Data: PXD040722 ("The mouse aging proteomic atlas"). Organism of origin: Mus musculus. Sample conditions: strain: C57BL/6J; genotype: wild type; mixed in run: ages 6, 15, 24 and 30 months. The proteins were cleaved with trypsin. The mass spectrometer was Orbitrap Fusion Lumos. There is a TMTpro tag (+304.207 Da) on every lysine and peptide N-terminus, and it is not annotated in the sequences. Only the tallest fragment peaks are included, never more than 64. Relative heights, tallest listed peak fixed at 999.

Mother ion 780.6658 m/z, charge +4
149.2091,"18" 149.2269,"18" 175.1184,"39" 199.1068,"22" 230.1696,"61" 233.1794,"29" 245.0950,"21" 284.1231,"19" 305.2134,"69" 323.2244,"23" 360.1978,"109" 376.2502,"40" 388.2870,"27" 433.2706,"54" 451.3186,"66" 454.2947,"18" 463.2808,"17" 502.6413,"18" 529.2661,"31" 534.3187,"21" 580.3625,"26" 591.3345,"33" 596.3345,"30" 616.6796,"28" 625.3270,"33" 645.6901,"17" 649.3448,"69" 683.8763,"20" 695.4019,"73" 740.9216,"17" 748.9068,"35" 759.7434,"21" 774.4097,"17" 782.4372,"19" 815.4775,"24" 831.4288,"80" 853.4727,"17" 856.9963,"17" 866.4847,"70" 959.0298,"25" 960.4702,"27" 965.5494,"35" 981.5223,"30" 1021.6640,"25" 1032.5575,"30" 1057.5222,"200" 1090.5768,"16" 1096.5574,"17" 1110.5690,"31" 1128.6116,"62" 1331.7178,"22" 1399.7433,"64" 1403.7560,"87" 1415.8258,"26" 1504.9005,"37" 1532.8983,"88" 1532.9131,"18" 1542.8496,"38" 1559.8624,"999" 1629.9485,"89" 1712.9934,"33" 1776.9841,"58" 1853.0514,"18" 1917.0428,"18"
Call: RKQPPTSEPM[Oxidation]ASQPEGSLVDGQR
Chance of being right: 99%
Formula: C119[13C]14H221N35[15N]4O44S
Mass error: +0.5 ppm
Bond coverage: 12 of 22
From protein: Spectrin beta chain (Sptbn2, Q68FG2)
Taxon: Mus musculus
Precursor neutral mass: 3118.634 Da
Order not fixed by the main ion series: R1-Q3, P4-E8, S17-D20, G21-Q22
Fragment annotation:
149.2091,"18"[none] 149.2269,"18"[none] 175.1184,"39"[y1] 199.1068,"22"[none] 230.1696,"61"[none] 233.1794,"29"[none] 245.0950,"21"[none] 284.1231,"19"[internal PEG] 305.2134,"69"[intact tag] 323.2244,"23"[none] 360.1978,"109"[y3] 376.2502,"40"[none] 388.2870,"27"[none] 433.2706,"54"[none] 451.3186,"66"[none] 454.2947,"18"[none] 463.2808,"17"[none] 502.6413,"18"[none] 529.2661,"31"[y10^2] 534.3187,"21"[none] 580.3625,"26"[none] 591.3345,"33"[none] 596.3345,"30"[none] 616.6796,"28"[b11^3] 625.3270,"33"[none] 645.6901,"17"[b12^3] 649.3448,"69"[none] 683.8763,"20"[none] 695.4019,"73"[none] 740.9216,"17"[none] 748.9068,"35"[none] 759.7434,"21"[none] 774.4097,"17"[y7] 782.4372,"19"[none] 815.4775,"24"[b9^2] 831.4288,"80"[y8] 853.4727,"17"[none] 856.9963,"17"[none] 866.4847,"70"[none] 959.0298,"25"[b12-H2O^2] 960.4702,"27"[y9] 965.5494,"35"[none] 981.5223,"30"[none] 1021.6640,"25"[b3] 1032.5575,"30"[none] 1057.5222,"200"[y10] 1090.5768,"16"[none] 1096.5574,"17"[none] 1110.5690,"31"[none] 1128.6116,"62"[none] 1331.7178,"22"[none] 1399.7433,"64"[none] 1403.7560,"87"[none] 1415.8258,"26"[none] 1504.9005,"37"[a8] 1532.8983,"88"[b8] 1532.9131,"18"[none] 1542.8496,"38"[none] 1559.8624,"999"[none] 1629.9485,"89"[b9] 1712.9934,"33"[b10-CH4SO] 1776.9841,"58"[b10] 1853.0514,"18"[none] 1917.0428,"18"[b12-H2O]